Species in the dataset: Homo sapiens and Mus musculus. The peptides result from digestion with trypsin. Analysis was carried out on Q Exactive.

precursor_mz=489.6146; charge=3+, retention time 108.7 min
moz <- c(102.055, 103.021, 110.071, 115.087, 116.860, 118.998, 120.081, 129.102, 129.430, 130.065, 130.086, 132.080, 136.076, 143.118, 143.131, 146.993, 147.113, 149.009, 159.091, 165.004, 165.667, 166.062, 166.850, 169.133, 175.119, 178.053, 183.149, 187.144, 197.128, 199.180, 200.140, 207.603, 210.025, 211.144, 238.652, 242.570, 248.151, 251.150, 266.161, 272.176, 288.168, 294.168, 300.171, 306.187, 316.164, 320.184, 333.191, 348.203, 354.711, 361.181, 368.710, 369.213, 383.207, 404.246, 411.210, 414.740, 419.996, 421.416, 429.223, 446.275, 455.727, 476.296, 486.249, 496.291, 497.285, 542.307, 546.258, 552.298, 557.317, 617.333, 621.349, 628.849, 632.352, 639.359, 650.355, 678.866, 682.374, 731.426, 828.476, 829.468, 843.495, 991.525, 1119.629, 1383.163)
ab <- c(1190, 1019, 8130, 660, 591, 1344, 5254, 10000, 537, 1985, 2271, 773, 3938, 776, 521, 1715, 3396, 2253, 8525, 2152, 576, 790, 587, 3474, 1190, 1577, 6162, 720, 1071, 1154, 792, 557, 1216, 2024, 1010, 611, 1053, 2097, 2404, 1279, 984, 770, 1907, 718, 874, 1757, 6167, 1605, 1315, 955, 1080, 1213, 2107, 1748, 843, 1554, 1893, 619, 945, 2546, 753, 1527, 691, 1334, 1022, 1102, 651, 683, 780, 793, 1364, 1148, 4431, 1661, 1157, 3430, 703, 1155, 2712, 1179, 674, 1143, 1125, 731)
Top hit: PLHKYPVWLWK
Match confidence: very strong
Also possible: -
Modifications: none
Intensity explained: 63%
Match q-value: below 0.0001
From protein: Large ribosomal subunit protein bL28m (MRPL28, Q13084)
Peak annotations: imm(H) at 110.071, y1-H2O at 129.102, y1-NH3 at 130.086, imm(Y) at 136.076, y1 at 147.113, imm(W) at 159.091, PV-CO internal at 169.133, a2 at 183.149, PV internal at 197.128, b2 at 211.144, b4 2+ at 238.652, LH internal at 251.150, HK internal at 266.161, WL-CO internal at 272.176, WL internal at 300.171, y2-NH3 at 316.164, b5 2+ at 320.184, y2 at 333.191, b3 at 348.203, b6 2+ at 368.710, PVW internal at 383.207, y6 2+ at 414.740, HKY internal at 429.223, y3 at 446.275, b4 at 476.296, WLW internal at 486.249, PVWL internal at 496.291, LHKY internal at 542.307, b5-H2O at 621.349, y9 2+ at 628.849, y4 at 632.352, b5 at 639.359, PVWLW internal at 682.374, y5 at 731.426, y6 at 828.476, y8 at 1119.629